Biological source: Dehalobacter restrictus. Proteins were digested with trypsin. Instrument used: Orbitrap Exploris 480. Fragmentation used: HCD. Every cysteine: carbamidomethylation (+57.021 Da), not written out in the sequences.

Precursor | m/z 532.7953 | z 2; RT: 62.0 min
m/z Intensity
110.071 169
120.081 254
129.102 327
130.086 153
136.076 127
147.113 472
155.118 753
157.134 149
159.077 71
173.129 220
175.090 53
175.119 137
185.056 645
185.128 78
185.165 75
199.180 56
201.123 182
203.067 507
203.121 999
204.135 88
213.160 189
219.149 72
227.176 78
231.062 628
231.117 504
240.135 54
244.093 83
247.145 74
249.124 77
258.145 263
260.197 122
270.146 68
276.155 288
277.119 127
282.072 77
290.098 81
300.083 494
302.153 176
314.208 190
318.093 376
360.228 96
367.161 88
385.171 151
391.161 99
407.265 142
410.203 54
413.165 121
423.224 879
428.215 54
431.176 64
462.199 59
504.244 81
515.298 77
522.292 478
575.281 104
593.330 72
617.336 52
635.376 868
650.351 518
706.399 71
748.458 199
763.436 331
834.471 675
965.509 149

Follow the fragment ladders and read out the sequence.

A neutral mass of 1063.576 Da follows from the precursor at m/z 532.7953 with charge 2+.

y ladder as read from the C-terminus, with water plus a proton (19.018) as the base:
y1 147.113: +128.095 = K
y2 260.197: +113.084 = L/I
y3 407.265: +147.068 = F
y ion 593.330: +186.065 = tentatively W, or A + D, or E + G, order unknown
y ion 650.351: +57.021 = G
y ion 763.436: +113.085 = L/I
y ion 834.471: +71.035 = A
y ion 965.509: +131.038 = M
From the last y ion to the whole peptide (MH+): 99.07 = V

b ladder, read from the N-terminal end, beginning with a proton (1.007):
b2 231.117: +230.110 = tentatively E + T, or M + V, order unknown
b3 302.153: +71.036 = A

So far the sequence reads VMALG[186.065 Da]FLK, with masses in place of the unread parts. I and L are not distinguished.

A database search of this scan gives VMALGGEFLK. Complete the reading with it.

Gap 186.065 -> GE (186.064)
Whole peptide: calculated 1063.574 Da, measured 1063.576.

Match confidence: firm, 99%
Peak labels:
120.081 → Imm-F
129.102 → y1-H2O
130.086 → y1-NH3
147.113 → y1
203.121 → a2
231.117 → b2
244.093 → int(GGE)
260.197 → y2
302.153 → b3
391.161 → int(GGEF)
407.265 → y3
593.330 → y5
650.351 → y6
763.436 → y7
834.471 → y8
965.509 → y9